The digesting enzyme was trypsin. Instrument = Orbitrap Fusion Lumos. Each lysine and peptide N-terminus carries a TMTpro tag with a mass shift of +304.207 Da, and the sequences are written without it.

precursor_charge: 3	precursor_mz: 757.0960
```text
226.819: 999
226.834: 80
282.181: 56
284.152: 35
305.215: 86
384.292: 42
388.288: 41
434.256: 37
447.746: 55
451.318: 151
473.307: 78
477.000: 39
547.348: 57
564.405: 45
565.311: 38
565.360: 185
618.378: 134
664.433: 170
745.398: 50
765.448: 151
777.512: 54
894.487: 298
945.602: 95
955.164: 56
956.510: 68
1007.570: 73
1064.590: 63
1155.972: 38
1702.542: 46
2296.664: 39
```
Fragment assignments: 282.181 int PAI, 305.215 intact tag, 434.256 b(1)+, 451.318 y(1)+, 473.307 y(6)++, 547.348 y(2)-H2O+, 565.360 y(2)+, 618.378 b(3)+, 664.433 y(3)+, 765.448 b(4)+, 777.512 y(4)+, 894.487 b(5)+, 945.602 y(6)+, 1007.570 b(6)+, 1064.590 b(7)+
Sequence: ELAFQ[Deamidated]IGMEPAIVNK
ID confidence: secure, 99%
Modified residues: deamidation on Q5 | Chemical formula: C91[13C]14H171N19[15N]4O29S | Monoisotopic mass: 2268.2685 Da | Error: -1.0 ppm | Explained intensity: 50% | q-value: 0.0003 | Precursor neutral mass: 2268.266 Da | Stretches of unproven order: L2-A3, M8-E9, P10-A11